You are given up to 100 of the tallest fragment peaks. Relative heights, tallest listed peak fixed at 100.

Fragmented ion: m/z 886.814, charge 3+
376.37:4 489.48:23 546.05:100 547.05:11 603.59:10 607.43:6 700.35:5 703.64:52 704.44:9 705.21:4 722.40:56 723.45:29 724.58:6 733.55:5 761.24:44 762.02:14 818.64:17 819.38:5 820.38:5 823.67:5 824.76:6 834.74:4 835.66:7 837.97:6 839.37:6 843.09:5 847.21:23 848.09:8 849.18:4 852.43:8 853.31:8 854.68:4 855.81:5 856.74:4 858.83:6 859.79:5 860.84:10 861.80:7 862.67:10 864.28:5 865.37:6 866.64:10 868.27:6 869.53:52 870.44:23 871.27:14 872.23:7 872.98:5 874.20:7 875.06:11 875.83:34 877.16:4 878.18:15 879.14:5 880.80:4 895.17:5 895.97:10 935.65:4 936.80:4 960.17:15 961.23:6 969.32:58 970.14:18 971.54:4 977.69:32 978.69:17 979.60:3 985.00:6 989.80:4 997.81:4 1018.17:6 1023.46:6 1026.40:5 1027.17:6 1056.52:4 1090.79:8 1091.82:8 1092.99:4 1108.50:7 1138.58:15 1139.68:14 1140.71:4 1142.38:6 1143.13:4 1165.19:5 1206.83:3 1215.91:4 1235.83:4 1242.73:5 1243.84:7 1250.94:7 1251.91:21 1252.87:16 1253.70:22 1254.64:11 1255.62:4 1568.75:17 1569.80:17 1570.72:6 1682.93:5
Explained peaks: {"376.37": "y1", "489.48": "y4²⁺", "546.05": "y10³⁺ or y5²⁺", "603.59": "y6²⁺", "607.43": "b3", "703.64": "y8²⁺", "722.40": "b4", "723.45": "b4+i", "733.55": "y2", "761.24": "y9²⁺", "818.64": "y10²⁺", "847.21": "y11²⁺", "852.43": "b5-NH3", "862.67": "y3-H2O", "869.53": "b5", "870.44": "b5+i", "895.97": "y12²⁺", "960.17": "y13-H2O²⁺", "969.32": "y13²⁺", "977.69": "y4", "978.69": "y4+i", "1090.79": "y5", "1138.58": "b8", "1253.70": "b9", "1254.64": "b9+i", "1568.75": "b12", "1569.80": "b12+i"}
Likeliest peptide: [TMT6plex]-TLYDFPGN[Deamidated]DAEDLPFK[TMT6plex]K[TMT6plex]
Estimated confidence: 0.98
Other contenders: none close
Modified residues: a TMT 6/10/11-plex tag on the N-terminus, deamidation on N8, a TMT 6/10/11-plex tag on K16 and a TMT 6/10/11-plex tag on K17 | Elemental formula: C115[13C]12H191N22[15N]3O36 | Monoisotopic mass: 2657.4197 Da | Explained intensity: 57% | Bonds covered: 12 of 16 | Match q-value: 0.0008 | Protein: Crk-like protein (CRKL, P46109) | Position in protein: 130-146 | Species: Homo sapiens | Neutral mass: 2657.420 Da | Order not fixed by the main ion series: T1-Y3, A10-E11, P14-F15

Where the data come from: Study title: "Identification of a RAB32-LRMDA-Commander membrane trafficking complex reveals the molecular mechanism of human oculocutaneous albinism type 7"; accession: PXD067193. The sample under study is from Homo sapiens. Sample details: material: GFP-trap pulldown from cultured cells; treatment: GFP-trap pull-down; method: TMT 10plex, high-pH fractionated, SPS-MS3, Proteome Discoverer result file. Enzymatic digestion was performed using trypsin. Precursor fragmentation: CID. Fragment masses are of low resolution, good to about 0.5 m/z.